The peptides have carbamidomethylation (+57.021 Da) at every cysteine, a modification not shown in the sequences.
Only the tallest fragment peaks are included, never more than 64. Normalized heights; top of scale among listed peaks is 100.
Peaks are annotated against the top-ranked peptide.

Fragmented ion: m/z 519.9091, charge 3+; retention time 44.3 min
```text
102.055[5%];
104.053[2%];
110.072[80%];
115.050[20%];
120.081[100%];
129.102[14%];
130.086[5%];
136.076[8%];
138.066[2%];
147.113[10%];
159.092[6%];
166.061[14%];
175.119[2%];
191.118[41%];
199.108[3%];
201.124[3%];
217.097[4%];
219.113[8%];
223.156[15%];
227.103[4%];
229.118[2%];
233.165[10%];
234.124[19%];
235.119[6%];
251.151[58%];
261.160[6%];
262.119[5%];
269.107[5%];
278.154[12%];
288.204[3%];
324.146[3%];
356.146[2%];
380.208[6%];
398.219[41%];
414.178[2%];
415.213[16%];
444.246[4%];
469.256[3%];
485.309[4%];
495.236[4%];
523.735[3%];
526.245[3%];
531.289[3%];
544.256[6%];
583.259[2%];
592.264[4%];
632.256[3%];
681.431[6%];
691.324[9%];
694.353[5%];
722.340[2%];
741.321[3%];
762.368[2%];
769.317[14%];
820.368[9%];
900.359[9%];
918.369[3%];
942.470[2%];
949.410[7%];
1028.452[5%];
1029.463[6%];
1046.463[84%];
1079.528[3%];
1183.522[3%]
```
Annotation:
Imm-F: 120.081
y8: 1046.463
Imm-H: 110.072
int LH: 251.151
int FLH: 398.219
b1: 115.050
a2: 234.124
y3: 415.213
int LH-CO: 223.156
int PEEFEH: 769.317
y1-H2O: 129.102
y2: 278.154
y1: 147.113
int FL-CO: 233.165
y5: 691.324
y6: 820.368
y7: 949.410
y4: 544.256
y8-H2O 13C: 1029.463
int FL: 261.160
int HP: 235.119
y8-H2O: 1028.452
y1-NH3: 130.086
b2: 262.119
int HM: 269.107
Imm-E: 102.055
y9++: 592.264
int PE: 227.103
int PEEFE: 632.256
y8++: 523.735
int PE-CO: 199.108
y4-H2O: 526.245
y9: 1183.522
int PEE: 356.146
y11++: 722.340
Imm-M: 104.053
int FEH: 414.178
y9-H2O++: 583.259
Assignment: [Carbamyl]-AFLHPEEFEHMK
Certainty: very high
Theoretical neutral mass: 1556.7082 Da
Precursor error: -1.7 ppm
Intensity explained: 80%
Taxon: Homo sapiens

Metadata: Sampled organism(s): Homo sapiens. Conditions of this sample: clinical group: histologically normal; time: adult; material: monocytes; extract: basic reversed-phase peptide fractionation; method: basic reversed-phase fractionation, LTQ Orbitrap Velos; fraction: 04. The method of fragmentation was HCD.